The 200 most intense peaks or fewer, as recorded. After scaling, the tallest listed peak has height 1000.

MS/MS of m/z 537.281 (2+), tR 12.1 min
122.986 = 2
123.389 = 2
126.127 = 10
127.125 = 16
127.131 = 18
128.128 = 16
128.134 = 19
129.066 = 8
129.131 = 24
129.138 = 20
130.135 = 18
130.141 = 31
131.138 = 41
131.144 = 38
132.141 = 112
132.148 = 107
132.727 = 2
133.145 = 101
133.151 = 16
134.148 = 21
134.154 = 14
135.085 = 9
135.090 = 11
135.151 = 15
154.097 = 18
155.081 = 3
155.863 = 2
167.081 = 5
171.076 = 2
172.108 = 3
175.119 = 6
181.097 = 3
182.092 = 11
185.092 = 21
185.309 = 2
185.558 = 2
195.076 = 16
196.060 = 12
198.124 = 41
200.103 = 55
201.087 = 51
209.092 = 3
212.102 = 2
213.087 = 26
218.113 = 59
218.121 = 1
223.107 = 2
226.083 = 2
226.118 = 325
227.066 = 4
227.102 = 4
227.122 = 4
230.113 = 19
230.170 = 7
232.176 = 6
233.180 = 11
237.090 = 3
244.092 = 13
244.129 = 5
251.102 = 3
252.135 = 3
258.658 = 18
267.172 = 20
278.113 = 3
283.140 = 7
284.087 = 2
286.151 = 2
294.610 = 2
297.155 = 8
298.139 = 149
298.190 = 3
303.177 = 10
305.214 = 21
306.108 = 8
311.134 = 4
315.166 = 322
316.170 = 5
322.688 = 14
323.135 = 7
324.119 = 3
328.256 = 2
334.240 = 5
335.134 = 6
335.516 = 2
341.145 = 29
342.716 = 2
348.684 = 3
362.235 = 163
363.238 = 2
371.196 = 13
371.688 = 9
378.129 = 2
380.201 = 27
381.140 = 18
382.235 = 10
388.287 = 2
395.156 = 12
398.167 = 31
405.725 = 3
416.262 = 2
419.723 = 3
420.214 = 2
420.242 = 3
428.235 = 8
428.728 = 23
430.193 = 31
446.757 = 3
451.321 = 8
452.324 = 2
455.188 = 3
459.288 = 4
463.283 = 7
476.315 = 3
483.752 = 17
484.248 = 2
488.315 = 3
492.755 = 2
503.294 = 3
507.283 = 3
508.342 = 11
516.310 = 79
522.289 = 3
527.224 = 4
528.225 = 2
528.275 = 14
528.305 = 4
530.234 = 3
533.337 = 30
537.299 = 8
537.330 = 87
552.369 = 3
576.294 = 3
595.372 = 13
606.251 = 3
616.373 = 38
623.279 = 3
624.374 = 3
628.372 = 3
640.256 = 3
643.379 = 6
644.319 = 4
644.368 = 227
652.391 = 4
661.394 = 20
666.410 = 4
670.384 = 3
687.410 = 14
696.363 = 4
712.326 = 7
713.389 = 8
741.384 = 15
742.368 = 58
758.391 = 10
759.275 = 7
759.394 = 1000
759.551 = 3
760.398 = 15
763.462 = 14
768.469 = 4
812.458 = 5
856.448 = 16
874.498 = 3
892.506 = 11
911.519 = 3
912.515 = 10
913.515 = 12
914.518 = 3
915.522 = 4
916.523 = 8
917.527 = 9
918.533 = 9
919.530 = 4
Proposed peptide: [+304.2071]-GPGQDPQA, probability 99%
Modifications: a TMTpro tag on the N-terminus
Theoretical neutral mass: 1072.5474 Da
Explained intensity: 80%
Backbone bonds with an ion: 6 of 7
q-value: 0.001
Species: Mus musculus
Peptide ends: one end was not made by the enzyme
Residues whose order the peaks leave open: Q7-A8
Identified fragments: 759.394 = b5, 226.118 = internal PQ, 315.166 = y3, 644.368 = b4, 362.235 = b1, 298.139 = y3-NH3, 132.141 = tag reporter, 132.148 = tag reporter, 133.145 = tag reporter, 516.310 = b3, 218.113 = y2, 742.368 = b5-NH3, 200.103 = y2-H2O, 201.087 = y2-NH3, 131.138 = tag reporter, 198.124 = internal PQ-CO, 616.373 = a4, 131.144 = tag reporter, 130.141 = tag reporter, 430.193 = y4, 398.167 = internal PGQD, 341.145 = internal QDP, 213.087 = internal DP, 129.131 = tag reporter, 134.148 = tag reporter, 185.092 = internal DP-CO, 305.214 = cleaved tag, 129.138 = tag reporter, 128.134 = tag reporter, 127.131 = tag reporter, 130.135 = tag reporter, 128.128 = tag reporter, 127.125 = tag reporter, 133.151 = tag reporter, 856.448 = b6, 135.151 = tag reporter, 760.398 = b5 isotope, 741.384 = b5-H2O, 134.154 = tag reporter, 528.275 = parent-H2O++, 244.092 = internal QD, 126.127 = tag reporter, 297.155 = y3-H2O, 283.140 = internal PGQ, 712.326 = y7, 316.170 = y3 isotope, 334.240 = a1, 227.122 = internal PQ isotope, 459.288 = b2, 623.279 = internal PGQDPQ, 488.315 = a3, 155.081 = internal PG, 363.238 = b1 isotope

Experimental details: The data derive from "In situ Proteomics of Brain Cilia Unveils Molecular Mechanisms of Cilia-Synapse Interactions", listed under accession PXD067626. The origin of the sample is Mus musculus. Experimental condition: extract: streptavidin-enriched biotinylated proteins; fraction: fraction 1. enzyme=trypsin. Ion dissociation was performed by HCD.